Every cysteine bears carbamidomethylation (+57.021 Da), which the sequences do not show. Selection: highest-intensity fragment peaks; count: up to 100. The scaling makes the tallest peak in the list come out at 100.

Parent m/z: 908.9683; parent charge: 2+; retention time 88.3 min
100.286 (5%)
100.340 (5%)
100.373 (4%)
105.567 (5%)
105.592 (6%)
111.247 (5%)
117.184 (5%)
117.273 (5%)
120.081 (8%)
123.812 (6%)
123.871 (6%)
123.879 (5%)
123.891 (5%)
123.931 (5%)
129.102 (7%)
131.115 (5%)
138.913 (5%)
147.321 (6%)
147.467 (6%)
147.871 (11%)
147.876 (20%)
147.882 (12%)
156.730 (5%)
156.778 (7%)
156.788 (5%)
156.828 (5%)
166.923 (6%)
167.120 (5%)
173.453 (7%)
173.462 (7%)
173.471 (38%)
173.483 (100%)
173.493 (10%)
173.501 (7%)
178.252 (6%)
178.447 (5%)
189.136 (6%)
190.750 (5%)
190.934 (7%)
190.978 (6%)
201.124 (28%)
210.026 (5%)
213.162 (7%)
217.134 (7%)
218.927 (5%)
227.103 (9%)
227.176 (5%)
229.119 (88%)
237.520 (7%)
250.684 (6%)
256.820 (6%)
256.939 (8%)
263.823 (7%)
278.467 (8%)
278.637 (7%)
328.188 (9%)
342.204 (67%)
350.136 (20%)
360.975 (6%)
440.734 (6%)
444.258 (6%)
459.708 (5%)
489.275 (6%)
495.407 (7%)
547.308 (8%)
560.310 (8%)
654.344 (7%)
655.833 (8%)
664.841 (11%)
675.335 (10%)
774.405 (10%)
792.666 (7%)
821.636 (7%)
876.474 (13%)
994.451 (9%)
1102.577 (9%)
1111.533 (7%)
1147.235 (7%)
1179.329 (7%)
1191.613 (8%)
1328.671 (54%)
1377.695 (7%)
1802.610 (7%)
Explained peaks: y5 = 560.310; y6 = 675.335; y7 = 774.405; y10 = 1102.577; y12 = 1328.671; y12^2+ = 664.841; b2 = 229.119; b3 = 342.204; b4 = 489.275; y1-18 = 129.102; y12-18^2+ = 655.833; a2 = 201.124; int(LVD) = 328.188; int(PENTLV) = 654.344; immonium F = 120.081
Ranking:
* DLLFPENTLVDENVAK 90%
Chemical formula: C81H129N19O28; Neutral mass: 1815.922 Da

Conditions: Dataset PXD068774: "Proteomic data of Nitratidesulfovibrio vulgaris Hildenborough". The origin of the sample is Nitratidesulfovibrio vulgaris str. Hildenborough. The study examines how the sulfonamide antibiotic sulfamethoxazole (SMX) affects the physiology and proteome of the sulfate-reducing bacterium Nitratidesulfovibrio vulgaris Hildenborough, which transforms SMX anaerobically. Triplicate cultures grown on hydrogen plus acetate with sulfate, with or without 100 µM SMX, and SMX cultures grown with lactate and sulfate were harvested in stationary phase for label-free shotgun proteomics. Sample conditions: strain: Hildenborough DSM 644; material: whole cell pellet; treatment: no sulfamethoxazole; dose: 0 µM; medium: hydrogen, acetate, sulfate; time: day 31, late stationary phase; extract: tryptic digest of crude extract. The proteins underwent trypsin digestion. Fragmentation by HCD; spectra measured on Orbitrap Fusion.